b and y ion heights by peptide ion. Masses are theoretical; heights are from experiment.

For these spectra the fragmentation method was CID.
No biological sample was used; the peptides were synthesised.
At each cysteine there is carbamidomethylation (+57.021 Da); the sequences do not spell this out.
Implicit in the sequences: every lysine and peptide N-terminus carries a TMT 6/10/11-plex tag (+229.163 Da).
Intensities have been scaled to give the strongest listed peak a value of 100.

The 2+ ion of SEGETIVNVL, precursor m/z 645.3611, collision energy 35
231.170 10% = y2
345.213 20% = y3
444.282 40% = y4
557.366 30% = y5
632.309 10% = b4
733.357 10% = b5
846.441 100% = b6
945.509 80% = b7
1059.552 50% = b8

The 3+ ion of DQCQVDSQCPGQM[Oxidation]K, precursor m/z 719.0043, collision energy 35
326.189 3% = y3^2+
376.276 23% = y1
403.226 90% = y5^2+
473.256 6% = b2
483.241 68% = y6^2+
523.311 32% = y2
547.270 13% = y7^2+
590.786 13% = y8^2+
633.286 3% = b3
648.300 19% = y9^2+
651.370 6% = y3
697.834 29% = y10^2+
708.391 6% = y4
761.345 16% = b4
761.863 6% = y11^2+
805.444 100% = y5
860.413 19% = b5
965.475 19% = y6
975.440 16% = b6
1062.472 10% = b7
1190.531 29% = b8
1350.562 35% = b9

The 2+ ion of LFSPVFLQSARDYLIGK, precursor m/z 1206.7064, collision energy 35
343.254 3% = b1
376.276 24% = y1
433.297 29% = y2
490.323 26% = b2
546.381 24% = y3
577.355 41% = b3
659.465 12% = y4
738.432 6% = b11^2+
746.938 3% = y11^2+
773.476 18% = b5
795.946 18% = b12^2+
820.472 3% = y12^2+
822.529 94% = y5
877.477 12% = b13^2+
918.533 41% = y14^2+
920.544 29% = b6
934.019 26% = b14^2+
937.556 26% = y6
962.049 21% = y15^2+
990.561 32% = b15^2+
1019.072 21% = b16^2+
1033.628 18% = b7
1035.583 41% = y16^2+
1093.657 56% = y7
1161.687 59% = b8
1164.694 56% = y8
1248.719 12% = b9
1251.726 32% = y9
1319.756 3% = b10
1379.784 15% = y10
1475.857 15% = b11
1492.869 32% = y11
1590.884 100% = b12
1639.937 38% = y12
1739.005 12% = y13
1753.948 9% = b13
1836.058 62% = y14
1867.031 12% = b14
1923.090 29% = y15
1980.116 29% = b15

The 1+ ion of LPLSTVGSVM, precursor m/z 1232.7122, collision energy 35
343.254 2% = b1
440.307 2% = b2
553.391 16% = b3
640.423 19% = b4
741.471 47% = b5
840.539 64% = b6
890.465 47% = y9
897.561 40% = b7
984.593 88% = b8
1083.661 100% = b9

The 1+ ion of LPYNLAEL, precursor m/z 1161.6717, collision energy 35
343.254 10% = b1
440.307 1% = b2
445.266 1% = y4
559.309 13% = y5
603.370 10% = b3
717.413 40% = b4
819.425 42% = y7
830.497 59% = b5
901.534 60% = b6
1030.577 100% = b7

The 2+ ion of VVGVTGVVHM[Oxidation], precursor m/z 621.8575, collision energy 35
303.112 32% = y2
329.239 7% = b1
330.163 1% = y6^2+
402.181 12% = y3
428.307 3% = b2
457.742 2% = y9^2+
485.328 2% = b3
539.335 100% = b9^2+
558.270 6% = y5
584.397 10% = b4
659.318 4% = y6
685.445 5% = b5
742.466 11% = b6
815.408 3% = y8
841.534 37% = b7
914.476 6% = y9
940.603 90% = b8
1077.662 4% = b9